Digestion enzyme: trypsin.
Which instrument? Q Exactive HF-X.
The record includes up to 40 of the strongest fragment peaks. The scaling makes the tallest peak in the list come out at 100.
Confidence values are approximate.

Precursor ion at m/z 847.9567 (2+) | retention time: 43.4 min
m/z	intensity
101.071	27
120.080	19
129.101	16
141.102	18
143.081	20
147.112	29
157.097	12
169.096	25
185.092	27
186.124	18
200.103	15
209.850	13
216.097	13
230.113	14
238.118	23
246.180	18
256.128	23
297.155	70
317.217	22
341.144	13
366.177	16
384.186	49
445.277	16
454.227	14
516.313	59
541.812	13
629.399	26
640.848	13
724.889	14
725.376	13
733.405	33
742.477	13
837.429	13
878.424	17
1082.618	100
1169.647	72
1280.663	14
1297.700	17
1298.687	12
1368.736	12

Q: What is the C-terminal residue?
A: K (lysine).

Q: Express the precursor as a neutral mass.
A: The m/z less the proton mass (1.00728), all multiplied by 2, is 1693.899 Da.

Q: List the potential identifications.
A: AASPAQSPDQLIAQAVK
Confidence: 99%

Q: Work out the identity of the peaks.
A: 1082.62: y10; 1169.65: y11; 297.16: int(PAQ); 516.31: y5; 384.19: int(SPAQ); 733.41: y14²⁺; 147.11: y1; 185.09: int(SP); 101.07: imm. Q; 629.40: y6; 169.10: int(PA); 238.12: int(ASP-H2O); 256.13: int(ASP); 317.22: y3; 143.08: b2; 141.10: int(PA-CO); 246.18: y2; 1297.70: y12; 129.10: y1-H2O; 445.28: y4; 200.10: int(AQ); 454.23: int(PDQL); 724.89: y14-NH3²⁺; 230.11: b3; 742.48: y7; 341.14: int(PDQ); 541.81: y10²⁺; 640.85: y12-NH3²⁺; 216.10: int(QS); 157.10: int(SP-CO); 1368.74: y13

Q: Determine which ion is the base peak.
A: Peak at m/z 1082.618, assigned y10: the last 10 residues (PDQLIAQAVK), charge 1+.

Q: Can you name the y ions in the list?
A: y1, y2, y3, y4, y5, y6, y7, y10, y11, y12, y13 and y14.

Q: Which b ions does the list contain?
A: b2 and b3.